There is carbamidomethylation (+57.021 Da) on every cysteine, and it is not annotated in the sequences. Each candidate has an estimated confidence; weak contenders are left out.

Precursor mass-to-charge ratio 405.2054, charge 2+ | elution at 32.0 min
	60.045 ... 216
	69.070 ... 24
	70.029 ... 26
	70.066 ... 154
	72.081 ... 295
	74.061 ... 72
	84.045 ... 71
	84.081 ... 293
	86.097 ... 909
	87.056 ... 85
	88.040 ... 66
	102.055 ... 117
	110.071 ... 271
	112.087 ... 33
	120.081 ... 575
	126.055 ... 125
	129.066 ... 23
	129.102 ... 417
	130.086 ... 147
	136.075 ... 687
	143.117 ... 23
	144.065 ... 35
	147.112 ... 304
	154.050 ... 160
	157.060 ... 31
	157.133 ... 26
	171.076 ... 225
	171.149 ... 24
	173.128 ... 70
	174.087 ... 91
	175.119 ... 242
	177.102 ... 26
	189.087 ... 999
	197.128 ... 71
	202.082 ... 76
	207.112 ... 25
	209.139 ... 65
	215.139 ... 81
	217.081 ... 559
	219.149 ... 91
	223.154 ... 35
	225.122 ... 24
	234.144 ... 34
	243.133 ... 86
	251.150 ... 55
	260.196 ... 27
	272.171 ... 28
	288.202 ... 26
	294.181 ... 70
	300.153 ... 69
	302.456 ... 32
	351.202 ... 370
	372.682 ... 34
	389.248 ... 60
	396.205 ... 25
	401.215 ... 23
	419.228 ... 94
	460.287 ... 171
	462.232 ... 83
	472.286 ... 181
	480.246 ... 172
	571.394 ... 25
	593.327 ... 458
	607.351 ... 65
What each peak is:
ion	m/z
a2+	189.09
Imm-L/I	86.10
Imm-F	120.08
b2+	217.08
y5+	593.33
y1-H2O+	129.10
y3+	351.20
y1+	147.11
Imm-K-NH3	84.08
a1+	60.05
y4+	480.25
y1-NH3+	130.09
Imm-E	102.06
int EL	243.13
y4-H2O+	462.23
int EL-CO	215.14
Imm-E-H2O	84.05
y2+	294.18
int LEG	300.15
int EL-H2O	225.12
Putative IDs:
* SELEGFK (near certain)
PTMs: none
Calculated mass: 808.3967 Da
Backbone bonds with an ion: 5 of 6
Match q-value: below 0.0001
Residues the ladder does not order: S1-E2

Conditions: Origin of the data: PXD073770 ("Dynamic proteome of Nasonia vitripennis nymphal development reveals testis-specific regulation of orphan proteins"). Organism(s): Nasonia vitripennis. Proteins were digested with trypsin. The instrument was Q Exactive HF.